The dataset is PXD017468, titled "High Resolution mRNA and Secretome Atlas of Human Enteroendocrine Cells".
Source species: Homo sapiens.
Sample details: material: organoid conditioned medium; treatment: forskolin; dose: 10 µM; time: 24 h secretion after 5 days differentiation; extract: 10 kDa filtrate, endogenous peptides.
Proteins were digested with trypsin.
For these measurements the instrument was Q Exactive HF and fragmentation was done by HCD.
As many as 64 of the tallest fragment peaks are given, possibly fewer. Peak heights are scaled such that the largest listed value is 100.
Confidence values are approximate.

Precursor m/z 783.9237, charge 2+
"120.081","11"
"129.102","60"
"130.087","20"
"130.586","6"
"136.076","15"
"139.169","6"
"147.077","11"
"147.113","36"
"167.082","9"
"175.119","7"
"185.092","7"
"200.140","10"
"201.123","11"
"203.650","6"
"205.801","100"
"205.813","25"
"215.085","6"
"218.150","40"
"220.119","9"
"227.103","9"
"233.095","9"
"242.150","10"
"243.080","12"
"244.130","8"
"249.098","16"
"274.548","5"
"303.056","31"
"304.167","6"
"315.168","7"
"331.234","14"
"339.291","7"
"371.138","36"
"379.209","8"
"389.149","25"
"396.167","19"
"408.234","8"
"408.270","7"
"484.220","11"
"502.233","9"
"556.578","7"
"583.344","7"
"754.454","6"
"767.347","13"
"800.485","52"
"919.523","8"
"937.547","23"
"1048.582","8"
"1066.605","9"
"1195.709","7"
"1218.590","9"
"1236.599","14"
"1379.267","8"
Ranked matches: {"EMQIQHPTASLIAK": "99%"}
Modified residues: none
Molecular formula: C68H115N19O21S
Monoisotopic mass: 1565.8236 Da
Precursor error: +5.9 ppm
Matched intensity: 54%
Bonds covered: 7 of 13
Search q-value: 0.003
Residues whose order the peaks leave open: E1-Q3, P7-L11
Identified fragments: 129.102 (y1-H2O), 130.087 (y1-NH3), 147.113 (y1), 200.140 (y2-H2O), 201.123 (y2-NH3), 218.150 (y2), 233.095 (a2), 242.150 (int QI), 243.080 (b2-H2O), 331.234 (y3), 371.138 (b3-H2O), 379.209 (int IQH), 389.149 (b3), 484.220 (b4-H2O), 502.233 (b4), 583.344 (int PTASLI), 767.347 (b6), 800.485 (y8), 919.523 (y9-H2O), 937.547 (y9), 1048.582 (y10-NH3), 1218.590 (b11-H2O), 1236.599 (b11)